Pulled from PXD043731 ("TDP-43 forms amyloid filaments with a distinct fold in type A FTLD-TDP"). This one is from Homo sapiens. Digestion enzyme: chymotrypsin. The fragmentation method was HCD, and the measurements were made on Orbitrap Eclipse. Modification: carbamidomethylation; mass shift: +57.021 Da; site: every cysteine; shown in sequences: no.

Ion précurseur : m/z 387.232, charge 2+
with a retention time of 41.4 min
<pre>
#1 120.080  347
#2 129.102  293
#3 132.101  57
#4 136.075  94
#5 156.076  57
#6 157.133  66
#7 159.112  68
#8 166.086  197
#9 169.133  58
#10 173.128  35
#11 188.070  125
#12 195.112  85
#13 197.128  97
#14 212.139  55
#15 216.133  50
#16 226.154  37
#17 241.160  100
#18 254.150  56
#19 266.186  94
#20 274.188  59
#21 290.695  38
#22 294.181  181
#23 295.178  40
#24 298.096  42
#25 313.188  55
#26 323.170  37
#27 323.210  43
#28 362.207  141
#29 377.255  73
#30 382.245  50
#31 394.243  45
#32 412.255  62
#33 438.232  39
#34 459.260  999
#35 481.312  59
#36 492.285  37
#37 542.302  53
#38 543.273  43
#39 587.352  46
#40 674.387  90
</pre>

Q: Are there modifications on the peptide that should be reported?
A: None.

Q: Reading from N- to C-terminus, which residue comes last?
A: Phenylalanine, written F.

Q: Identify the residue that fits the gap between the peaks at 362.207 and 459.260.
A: Peak-to-peak difference 97.053; matches proline (P), residue mass 97.053.

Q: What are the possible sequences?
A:
#1 VSKPPVF (very high)

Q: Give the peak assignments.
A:
459.260 y4
120.080 Imm-F
166.086 y1
294.181 y5^2+
362.207 y3
197.128 internal PV
674.387 y6
195.112 internal PP
159.112 a2
412.255 b4
169.133 internal PV-CO
313.188 internal SKP
216.133 internal SK
587.352 y5
394.243 b4-H2O
323.210 internal KPP
295.178 internal SKP-H2O
226.154 internal KP
492.285 b5-NH3

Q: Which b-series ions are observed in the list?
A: b4.

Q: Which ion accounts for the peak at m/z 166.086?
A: Identity of m/z 166.086: y1 - the last residue (F), charge 1+.